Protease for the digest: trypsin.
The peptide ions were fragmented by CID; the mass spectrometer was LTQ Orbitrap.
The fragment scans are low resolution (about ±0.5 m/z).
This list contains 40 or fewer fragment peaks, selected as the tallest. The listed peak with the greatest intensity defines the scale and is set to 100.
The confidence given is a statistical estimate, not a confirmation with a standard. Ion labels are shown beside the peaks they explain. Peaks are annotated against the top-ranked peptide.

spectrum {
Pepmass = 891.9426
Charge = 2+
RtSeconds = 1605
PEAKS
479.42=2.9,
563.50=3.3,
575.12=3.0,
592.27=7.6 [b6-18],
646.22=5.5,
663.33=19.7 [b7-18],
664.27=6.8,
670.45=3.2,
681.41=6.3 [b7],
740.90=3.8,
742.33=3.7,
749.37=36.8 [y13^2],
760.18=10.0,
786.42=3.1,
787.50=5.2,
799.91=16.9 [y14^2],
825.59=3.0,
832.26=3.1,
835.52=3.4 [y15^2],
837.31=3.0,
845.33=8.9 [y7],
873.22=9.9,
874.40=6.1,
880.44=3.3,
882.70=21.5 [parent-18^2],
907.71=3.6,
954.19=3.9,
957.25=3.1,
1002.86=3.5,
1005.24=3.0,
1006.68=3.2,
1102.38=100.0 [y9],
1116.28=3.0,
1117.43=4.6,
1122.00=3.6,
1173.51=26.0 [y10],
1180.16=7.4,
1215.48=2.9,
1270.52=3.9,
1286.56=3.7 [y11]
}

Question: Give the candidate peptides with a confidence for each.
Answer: LATPNLAPC[Carbamidomethyl]PNC[Carbamidomethyl]GELR
Posterior probability: 0.99